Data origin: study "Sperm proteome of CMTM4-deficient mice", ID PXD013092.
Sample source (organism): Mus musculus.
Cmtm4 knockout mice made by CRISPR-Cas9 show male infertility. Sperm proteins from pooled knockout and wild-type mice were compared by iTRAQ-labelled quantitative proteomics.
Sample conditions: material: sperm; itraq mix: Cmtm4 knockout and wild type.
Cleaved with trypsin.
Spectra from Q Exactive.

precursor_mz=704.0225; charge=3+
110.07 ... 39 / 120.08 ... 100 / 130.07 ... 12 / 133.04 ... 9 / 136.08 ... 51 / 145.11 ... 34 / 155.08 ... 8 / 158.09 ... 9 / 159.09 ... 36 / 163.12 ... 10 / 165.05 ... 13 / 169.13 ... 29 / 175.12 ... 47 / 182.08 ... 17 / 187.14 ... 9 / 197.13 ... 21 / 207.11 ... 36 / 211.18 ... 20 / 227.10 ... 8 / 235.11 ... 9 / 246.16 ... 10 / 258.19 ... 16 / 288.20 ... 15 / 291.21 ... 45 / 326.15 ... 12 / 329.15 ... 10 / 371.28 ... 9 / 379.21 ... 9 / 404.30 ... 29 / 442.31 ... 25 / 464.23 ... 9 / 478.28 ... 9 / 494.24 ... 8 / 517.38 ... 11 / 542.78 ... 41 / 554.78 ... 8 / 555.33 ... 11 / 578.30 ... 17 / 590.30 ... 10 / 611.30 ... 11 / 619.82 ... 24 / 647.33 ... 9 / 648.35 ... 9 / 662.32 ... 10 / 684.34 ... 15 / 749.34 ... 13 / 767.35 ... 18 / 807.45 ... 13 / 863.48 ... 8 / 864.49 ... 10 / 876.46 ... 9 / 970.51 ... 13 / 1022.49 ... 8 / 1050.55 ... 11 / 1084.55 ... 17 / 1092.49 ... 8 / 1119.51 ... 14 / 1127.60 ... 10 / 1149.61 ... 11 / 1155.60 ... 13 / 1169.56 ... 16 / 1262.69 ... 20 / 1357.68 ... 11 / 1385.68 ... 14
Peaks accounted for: 120.08 is imm(F), 136.08 is imm(Y), 542.78 is b7 2+, 145.11 is cleaved tag, 619.82 is b9-H2O 2+, 578.30 is b8 2+, 1084.55 is b7, 182.08 is y1, 684.34 is b10-H2O 2+, 1385.68 is b10, 1155.60 is b8, 807.45 is b5, 970.51 is b6, 1127.60 is a8, 329.15 is y2
Best candidate: [+144.1021]-RLETYYNATEPVISFY
Estimated confidence: 0.85
Molecular formula: C96[13C]3H144N21[15N]O29
Monoisotopic mass: 2109.0541 Da
Error: -4.0 ppm
Organism: Mus musculus
Observed mass: 2109.046 Da
Order not fixed by the main ion series: R1-Y5, T9-E10, P11-S14